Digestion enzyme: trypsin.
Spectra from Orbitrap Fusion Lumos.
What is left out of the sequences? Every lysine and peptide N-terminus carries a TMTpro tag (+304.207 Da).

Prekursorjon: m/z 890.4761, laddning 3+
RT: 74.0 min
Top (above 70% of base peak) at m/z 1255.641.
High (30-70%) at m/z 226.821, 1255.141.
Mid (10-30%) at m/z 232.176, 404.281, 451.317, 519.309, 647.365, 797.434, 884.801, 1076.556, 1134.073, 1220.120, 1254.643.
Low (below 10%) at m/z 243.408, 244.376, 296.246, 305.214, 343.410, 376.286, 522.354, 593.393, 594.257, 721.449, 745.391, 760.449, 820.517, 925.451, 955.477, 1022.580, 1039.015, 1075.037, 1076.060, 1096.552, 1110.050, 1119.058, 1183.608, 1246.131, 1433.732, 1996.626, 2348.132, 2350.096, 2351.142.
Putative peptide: VDQLSNDVNAMRSDVQAAK
How sure: secure
Other candidates: none
PTMs: only the fixed ones
Theoretical neutral mass: 2668.4100 Da
Precursor error: -1.3 ppm
Matched intensity: 36%
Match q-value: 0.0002
Observed mass: 2668.406 Da
Order not fixed by the main ion series: S5-D7, V8-R12, S13-D14
Annotated peaks: 305.214 intact tag, 376.286 a1, 404.281 b1, 451.317 y1, 519.309 b2, 522.354 y2, 593.393 y3, 647.365 b3, 721.449 y4, 760.449 b4, 797.434 y12^2, 820.517 y5, 884.801 parent-NH3^3, 925.451 b14^2, 955.477 y15^2, 1022.580 y7, 1039.015 b16^2, 1076.060 y17^2, 1076.556 b7, 1110.050 b18^2